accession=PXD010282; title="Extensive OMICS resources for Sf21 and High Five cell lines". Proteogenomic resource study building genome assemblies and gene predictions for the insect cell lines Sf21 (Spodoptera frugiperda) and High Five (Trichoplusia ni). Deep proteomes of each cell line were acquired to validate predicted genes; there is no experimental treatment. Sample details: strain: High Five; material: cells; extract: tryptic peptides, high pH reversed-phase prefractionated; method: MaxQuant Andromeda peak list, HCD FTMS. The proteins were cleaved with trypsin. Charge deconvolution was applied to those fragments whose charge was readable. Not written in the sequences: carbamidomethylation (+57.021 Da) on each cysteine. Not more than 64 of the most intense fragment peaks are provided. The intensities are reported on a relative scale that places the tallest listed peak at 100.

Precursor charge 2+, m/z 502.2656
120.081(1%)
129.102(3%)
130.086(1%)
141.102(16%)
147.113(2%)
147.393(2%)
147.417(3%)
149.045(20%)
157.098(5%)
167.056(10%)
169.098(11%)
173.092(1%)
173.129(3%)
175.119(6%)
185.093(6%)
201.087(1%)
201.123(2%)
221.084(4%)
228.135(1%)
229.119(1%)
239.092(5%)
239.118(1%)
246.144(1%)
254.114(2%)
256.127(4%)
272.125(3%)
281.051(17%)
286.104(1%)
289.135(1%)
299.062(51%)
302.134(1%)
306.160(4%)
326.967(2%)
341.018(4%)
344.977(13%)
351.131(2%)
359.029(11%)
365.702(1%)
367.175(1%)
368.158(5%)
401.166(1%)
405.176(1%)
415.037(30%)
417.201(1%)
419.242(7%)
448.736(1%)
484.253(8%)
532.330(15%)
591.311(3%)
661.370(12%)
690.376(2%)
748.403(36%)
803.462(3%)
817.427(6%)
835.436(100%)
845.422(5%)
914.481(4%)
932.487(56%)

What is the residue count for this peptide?
The peptide has 9 residues.

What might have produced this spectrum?
APSSELIMR [confident]

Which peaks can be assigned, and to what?
- 835.436: y7+
- 932.487: y8+
- 748.403: y6+
- 141.102: a2+
- 532.330: y4+
- 661.370: y5+
- 169.098: b2+
- 419.242: y3+
- 185.093: int(PS)
- 175.119: y1+
- 817.427: y7-H2O+
- 157.098: int(PS-CO)
- 914.481: y8-H2O+
- 256.127: b3+
- 306.160: y2+
- 272.125: int(PSS)
- 254.114: int(PSS-H2O)
- 365.702: y6-H2O++
- 417.201: int(SSEL)
- 228.135: a3+
- 289.135: y2-NH3+
- 401.166: int(PSSE)

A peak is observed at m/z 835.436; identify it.
m/z 835.436 is identified as y7+, representing the last 7 residues (SSELIMR), charge 1+.